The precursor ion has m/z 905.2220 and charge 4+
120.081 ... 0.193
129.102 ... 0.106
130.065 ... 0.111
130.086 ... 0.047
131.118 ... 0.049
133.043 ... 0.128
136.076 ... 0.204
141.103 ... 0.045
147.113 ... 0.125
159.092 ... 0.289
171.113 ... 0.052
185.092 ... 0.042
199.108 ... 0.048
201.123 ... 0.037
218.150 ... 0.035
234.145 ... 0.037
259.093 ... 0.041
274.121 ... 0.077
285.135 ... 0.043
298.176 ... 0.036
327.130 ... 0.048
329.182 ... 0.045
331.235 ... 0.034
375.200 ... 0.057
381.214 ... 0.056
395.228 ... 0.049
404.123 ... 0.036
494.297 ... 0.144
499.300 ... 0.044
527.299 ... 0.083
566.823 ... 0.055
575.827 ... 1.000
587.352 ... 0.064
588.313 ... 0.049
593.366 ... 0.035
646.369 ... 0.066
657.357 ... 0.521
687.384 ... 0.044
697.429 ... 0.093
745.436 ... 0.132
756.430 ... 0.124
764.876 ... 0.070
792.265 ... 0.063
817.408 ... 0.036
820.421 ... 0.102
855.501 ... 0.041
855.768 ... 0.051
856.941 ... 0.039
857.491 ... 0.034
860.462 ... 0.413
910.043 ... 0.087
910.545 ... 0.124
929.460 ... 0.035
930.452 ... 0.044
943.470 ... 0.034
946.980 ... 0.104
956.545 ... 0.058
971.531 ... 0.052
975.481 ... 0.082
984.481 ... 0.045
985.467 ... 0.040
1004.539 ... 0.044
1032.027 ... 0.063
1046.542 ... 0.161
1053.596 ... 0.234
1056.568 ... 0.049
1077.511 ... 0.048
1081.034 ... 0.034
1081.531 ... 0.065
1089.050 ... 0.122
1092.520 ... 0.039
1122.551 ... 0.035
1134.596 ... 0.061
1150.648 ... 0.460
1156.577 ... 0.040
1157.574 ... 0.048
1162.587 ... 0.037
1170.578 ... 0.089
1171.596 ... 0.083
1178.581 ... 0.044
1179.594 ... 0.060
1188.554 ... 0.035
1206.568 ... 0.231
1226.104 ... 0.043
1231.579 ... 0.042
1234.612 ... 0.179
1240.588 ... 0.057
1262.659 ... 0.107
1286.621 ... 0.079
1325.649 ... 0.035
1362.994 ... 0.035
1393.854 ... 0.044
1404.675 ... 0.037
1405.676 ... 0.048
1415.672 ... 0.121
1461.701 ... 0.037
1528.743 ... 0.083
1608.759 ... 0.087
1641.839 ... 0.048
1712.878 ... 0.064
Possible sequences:
#1 RTIQFVDWC(cam)PTGFK(cam)VGINYQPPTVVPGGDLAK [fair, 70%]
#2 something else [speculative, 30%]
Matched peaks:
147.113: y1
218.150: y2
331.235: y3
657.357: y7
329.182: y7^2
756.430: y8
855.501: y9
956.545: y10
1053.596: y11
527.299: y11^2
1150.648: y12
575.827: y12^2
499.300: b4
646.369: b5
745.436: b6
860.462: b7
1046.542: b8
1206.568: b9
1404.675: b11
1461.701: b12
1608.759: b13
946.980: b15^2
975.481: b16^2
1032.027: b17^2
1089.050: b18^2
1170.578: b19^2
1234.612: b20^2
855.768: b21^3
129.102: y1-H2O
130.086: y1-NH3
201.123: y2-NH3
566.823: y12-H2O^2
1188.554: b9-H2O
1226.104: b20-NH3^2
1178.581: a9
171.113: GI internal
199.108: PT internal
298.176: PTV internal
327.130: PGGD internal
375.200: QFV internal
395.228: PPTV internal
494.297: PPTVV internal
588.313: PTGFK(cam) internal
687.384: PTGFK(cam)V internal
120.081: imm. F
133.043: imm. C(cam)
136.076: imm. Y
159.092: imm. W
1179.594: a9 isotope
1405.676: b11 isotope

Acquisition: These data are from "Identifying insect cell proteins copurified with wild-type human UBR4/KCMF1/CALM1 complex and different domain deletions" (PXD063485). Sample species: Trichoplusia ni. The sample: strain: High Five cells; material: purified recombinant human UBR4/KCMF1/CALM1 complex with copurified insect proteins; extract: HisTrap affinity and size-exclusion purification. Digestion enzyme: trypsin. Precursors were fragmented using HCD; instrument: Orbitrap Exploris 480.